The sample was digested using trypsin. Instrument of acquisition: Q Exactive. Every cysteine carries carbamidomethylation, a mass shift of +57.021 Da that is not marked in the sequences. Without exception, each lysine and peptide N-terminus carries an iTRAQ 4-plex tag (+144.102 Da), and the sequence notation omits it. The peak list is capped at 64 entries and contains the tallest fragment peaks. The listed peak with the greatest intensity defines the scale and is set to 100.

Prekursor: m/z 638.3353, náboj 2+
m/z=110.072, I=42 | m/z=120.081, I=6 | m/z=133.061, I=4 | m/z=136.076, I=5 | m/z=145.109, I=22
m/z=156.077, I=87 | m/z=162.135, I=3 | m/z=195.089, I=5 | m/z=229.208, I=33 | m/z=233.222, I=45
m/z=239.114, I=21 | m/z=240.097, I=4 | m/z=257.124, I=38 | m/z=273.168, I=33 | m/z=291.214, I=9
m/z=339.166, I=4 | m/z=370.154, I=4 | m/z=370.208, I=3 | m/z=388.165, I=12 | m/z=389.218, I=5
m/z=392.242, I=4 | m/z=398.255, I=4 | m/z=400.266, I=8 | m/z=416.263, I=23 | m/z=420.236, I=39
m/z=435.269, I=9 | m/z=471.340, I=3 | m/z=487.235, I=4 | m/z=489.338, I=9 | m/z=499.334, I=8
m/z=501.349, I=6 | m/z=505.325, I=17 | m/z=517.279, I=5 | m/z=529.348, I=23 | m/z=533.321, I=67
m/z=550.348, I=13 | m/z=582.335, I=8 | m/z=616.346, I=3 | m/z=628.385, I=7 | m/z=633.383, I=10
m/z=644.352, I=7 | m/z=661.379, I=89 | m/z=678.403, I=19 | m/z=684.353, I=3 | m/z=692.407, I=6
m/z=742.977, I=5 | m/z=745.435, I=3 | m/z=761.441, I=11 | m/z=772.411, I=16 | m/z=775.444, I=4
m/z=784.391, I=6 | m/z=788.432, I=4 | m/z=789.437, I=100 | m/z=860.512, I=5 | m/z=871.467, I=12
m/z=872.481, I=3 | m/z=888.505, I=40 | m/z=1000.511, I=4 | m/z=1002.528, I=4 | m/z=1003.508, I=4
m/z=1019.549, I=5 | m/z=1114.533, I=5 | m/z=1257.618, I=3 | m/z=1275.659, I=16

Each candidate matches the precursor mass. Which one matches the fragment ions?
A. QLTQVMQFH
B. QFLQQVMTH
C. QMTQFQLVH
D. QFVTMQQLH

B, peptide QFLQQVMTH. b and y ion matches: 3 for A, 12 for B, 3 for C and 4 for D.

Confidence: secure, 99%
Ion assignments:
b5: 789.437
b4: 661.379
y1: 156.077
b3: 533.321
immonium H: 110.072
b6: 888.505
b2: 420.236
y2: 257.124
b1: 273.168
tag ion: 145.109
y2-H2O: 239.114
a3: 505.325
parent: 1275.659
b5-NH3: 772.411
y3: 388.165
a5: 761.441
a4: 633.383
b4-NH3: 644.352
immonium F: 120.081
int. FLQ: 389.218
int. FLQQ: 517.279
b7: 1019.549
a6: 860.512
y4: 487.235
y3-H2O: 370.154
y8: 1003.508
a2: 392.242
b7-NH3: 1002.528
int. LQQ: 370.208